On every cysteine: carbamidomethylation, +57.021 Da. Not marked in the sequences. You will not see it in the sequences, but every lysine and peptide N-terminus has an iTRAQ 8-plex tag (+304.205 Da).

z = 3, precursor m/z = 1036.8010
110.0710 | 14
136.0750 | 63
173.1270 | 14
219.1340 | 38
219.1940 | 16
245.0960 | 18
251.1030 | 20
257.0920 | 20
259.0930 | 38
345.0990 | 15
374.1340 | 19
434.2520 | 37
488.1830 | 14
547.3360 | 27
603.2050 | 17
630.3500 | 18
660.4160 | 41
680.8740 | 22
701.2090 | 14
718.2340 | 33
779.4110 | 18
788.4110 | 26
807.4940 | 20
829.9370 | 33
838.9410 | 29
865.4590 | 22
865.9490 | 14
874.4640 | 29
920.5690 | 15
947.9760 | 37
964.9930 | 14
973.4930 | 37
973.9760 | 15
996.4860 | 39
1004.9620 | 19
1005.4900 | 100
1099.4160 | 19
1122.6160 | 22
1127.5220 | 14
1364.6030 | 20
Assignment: ELLFLDSHTSQTAM(ox)DPM(ox)ENDDYSI
ID confidence: very high, 99%
Modified residues: oxidation on M14 and oxidation on M17
Elemental formula: C125[13C]7H202N31[15N]O50S2
Monoisotopic mass: 3107.3894 Da
Mass error: -2.7 ppm
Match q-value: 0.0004
Taxon: Phaeodactylum tricornutum
Stretches of unproven order: D6-S7, S10-Q11, P16-M17, E18-Y22, S23-I24
Explained peaks: 110.0710 -> imm H; 136.0750 -> imm Y; 219.1340 -> y2; 245.0960 -> internal PM(ox); 251.1030 -> internal YS; 374.1340 -> internal PM(ox)E; 434.2520 -> b1; 547.3360 -> b2; 603.2050 -> internal PM(ox)END; 630.3500 -> b8^2+; 660.4160 -> b3; 680.8740 -> b9^2+; 718.2340 -> internal PM(ox)ENDD; 779.4110 -> b11-H2O^2+; 788.4110 -> b11^2+; 807.4940 -> b4; 829.9370 -> b12-H2O^2+; 838.9410 -> b12^2+; 865.4590 -> b13-H2O^2+; 865.9490 -> b13-NH3^2+; 874.4640 -> b13^2+; 920.5690 -> b5; 947.9760 -> b14^2+; 996.4860 -> b15-H2O^2+; 1005.4900 -> b15^2+; 1099.4160 -> y9; 1122.6160 -> b7; 1127.5220 -> b17^2+

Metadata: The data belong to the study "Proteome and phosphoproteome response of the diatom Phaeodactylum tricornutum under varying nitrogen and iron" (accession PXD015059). Derived from Phaeodactylum tricornutum. Experimental condition: material: cells. Digestion enzyme: trypsin. Spectra were acquired on LTQ Orbitrap Velos.